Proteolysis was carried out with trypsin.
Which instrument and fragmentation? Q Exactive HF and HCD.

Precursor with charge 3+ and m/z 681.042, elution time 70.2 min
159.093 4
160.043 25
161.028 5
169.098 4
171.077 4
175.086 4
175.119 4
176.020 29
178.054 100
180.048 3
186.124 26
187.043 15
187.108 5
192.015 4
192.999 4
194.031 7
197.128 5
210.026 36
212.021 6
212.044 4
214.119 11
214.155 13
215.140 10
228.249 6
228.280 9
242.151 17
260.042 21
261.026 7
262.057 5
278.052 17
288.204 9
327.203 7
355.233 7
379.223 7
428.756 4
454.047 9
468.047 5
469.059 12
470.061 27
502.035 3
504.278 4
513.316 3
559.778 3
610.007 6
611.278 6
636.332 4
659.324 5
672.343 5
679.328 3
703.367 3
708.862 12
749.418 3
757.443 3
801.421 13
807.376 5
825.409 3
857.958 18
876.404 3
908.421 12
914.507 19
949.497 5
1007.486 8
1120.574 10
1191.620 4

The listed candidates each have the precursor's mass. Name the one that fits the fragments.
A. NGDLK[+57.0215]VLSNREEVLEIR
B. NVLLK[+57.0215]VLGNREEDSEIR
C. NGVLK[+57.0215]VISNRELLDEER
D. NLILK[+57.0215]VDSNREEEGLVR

Answer B: NVLLK[+57.0215]VLGNREEDSEIR. Totals of matched b and y ions: 2 for A, 10 for B, 1 for C and 1 for D.

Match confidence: probable, 90%
Peak labels: 175.119 (y1) | 186.124 (a2) | 214.119 (b2) | 288.204 (y2) | 327.203 (b3) | 504.278 (y4) | 610.007 (y15(3+)) | 659.324 (y11(2+)) | 708.862 (y12(2+)) | 801.421 (y13(2+)) | 857.958 (y14(2+)) | 914.507 (y15(2+))